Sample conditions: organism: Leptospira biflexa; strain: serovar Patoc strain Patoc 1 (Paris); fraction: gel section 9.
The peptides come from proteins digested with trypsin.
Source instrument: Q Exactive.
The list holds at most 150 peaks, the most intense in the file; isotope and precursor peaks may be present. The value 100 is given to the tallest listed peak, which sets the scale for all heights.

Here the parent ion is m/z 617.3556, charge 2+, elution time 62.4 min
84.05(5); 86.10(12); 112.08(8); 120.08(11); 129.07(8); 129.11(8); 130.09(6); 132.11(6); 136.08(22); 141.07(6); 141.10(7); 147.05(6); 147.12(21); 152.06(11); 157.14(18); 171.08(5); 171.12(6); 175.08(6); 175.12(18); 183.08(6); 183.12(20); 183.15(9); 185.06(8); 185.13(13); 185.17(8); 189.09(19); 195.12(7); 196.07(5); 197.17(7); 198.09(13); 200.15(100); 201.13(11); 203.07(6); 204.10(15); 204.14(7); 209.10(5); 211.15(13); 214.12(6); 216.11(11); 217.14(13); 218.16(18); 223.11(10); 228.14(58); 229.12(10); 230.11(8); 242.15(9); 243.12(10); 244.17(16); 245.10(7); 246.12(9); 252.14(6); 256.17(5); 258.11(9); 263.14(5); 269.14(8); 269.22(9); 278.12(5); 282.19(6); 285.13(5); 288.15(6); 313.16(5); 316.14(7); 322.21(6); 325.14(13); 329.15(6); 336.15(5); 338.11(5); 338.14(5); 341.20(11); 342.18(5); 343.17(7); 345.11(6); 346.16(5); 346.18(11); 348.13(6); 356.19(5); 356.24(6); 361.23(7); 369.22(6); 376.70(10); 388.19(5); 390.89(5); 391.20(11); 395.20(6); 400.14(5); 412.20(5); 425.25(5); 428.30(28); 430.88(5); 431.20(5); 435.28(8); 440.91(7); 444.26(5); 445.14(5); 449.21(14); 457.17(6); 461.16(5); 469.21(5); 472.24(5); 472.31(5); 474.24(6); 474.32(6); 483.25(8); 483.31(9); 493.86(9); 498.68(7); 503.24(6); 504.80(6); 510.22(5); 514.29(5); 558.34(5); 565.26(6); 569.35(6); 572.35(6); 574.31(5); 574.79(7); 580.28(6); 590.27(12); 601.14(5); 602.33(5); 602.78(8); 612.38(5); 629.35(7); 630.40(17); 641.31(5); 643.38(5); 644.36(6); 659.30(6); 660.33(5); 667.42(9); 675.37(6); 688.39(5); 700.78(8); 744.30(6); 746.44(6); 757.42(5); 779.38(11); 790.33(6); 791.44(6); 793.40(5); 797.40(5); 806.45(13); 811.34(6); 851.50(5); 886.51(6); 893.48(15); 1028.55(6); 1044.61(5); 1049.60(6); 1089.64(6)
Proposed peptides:
- NIISYQSPLAK [high]
Formula: C56H92N14O17 | Calculated mass: 1232.6765 Da | Explained intensity: 26%
Assigned peaks: 147.12 y1+ | 218.16 y2+ | 428.30 y4+ | 643.38 y6+ | 322.21 y6++ | 806.45 y7+ | 893.48 y8+ | 228.14 b2+ | 129.11 y1-H2O+ | 130.09 y1-NH3+ | 201.13 y2-NH3+ | 574.31 b5-NH3+ | 200.15 a2+ | 282.19 int. PLA | 313.16 int. QSP | 369.22 int. SPLA | 84.05 Imm-Q-NH3 | 86.10 Imm-L/I | 136.08 Imm-Y